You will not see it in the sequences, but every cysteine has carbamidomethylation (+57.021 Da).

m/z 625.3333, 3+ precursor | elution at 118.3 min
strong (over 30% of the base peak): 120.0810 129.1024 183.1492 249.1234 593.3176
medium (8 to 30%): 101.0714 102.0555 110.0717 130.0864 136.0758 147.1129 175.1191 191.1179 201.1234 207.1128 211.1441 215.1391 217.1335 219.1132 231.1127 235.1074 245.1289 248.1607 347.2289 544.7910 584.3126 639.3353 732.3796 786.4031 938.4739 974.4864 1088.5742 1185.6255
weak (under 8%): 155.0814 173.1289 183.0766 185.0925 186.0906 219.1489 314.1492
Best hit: FSPIPFPPLSYKHDTK
Probability correct: 0.90
Modifications: none | Calculated mass: 1872.9774 Da | Mass error: +0.3 ppm | Share of listed intensity explained: 70% | Bonds covered: 5 of 15 | Protein: Pre-mRNA-processing-splicing factor 8 (PRPF8, Q6P2Q9) | Organism: Homo sapiens | Neutral mass: 1872.978 Da | Order not shown by the fragments: F1-S2, P3-F6, P8-D14
Fragment matches:
ion	m/z
imm F	120.0810
y10++	593.3176
internal-PI-CO	183.1492
y1-H2O	129.1024
internal-PF-CO	217.1335
y1	147.1129
internal-LS	201.1234
y2	248.1607
imm Y	136.0758
a2	207.1128
internal-PF	245.1289
internal-PI	211.1441
imm H	110.0717
y10	1185.6255
y10-H2O++	584.3126
y9	1088.5742
y8-NH3	974.4864
y9++	544.7910
y1-NH3	130.0864
b2	235.1074
internal-SP	185.0925
b3-H2O	314.1492
internal-LS-CO	173.1289

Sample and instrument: The sample originates from Homo sapiens. Experimental condition: material: peripheral blood mononuclear cells; treatment: inflammatory stimulation; extract: nuclear proteins; method: Q Exactive LC-MS/MS. Digested with trypsin. Fragmentation mode: HCD.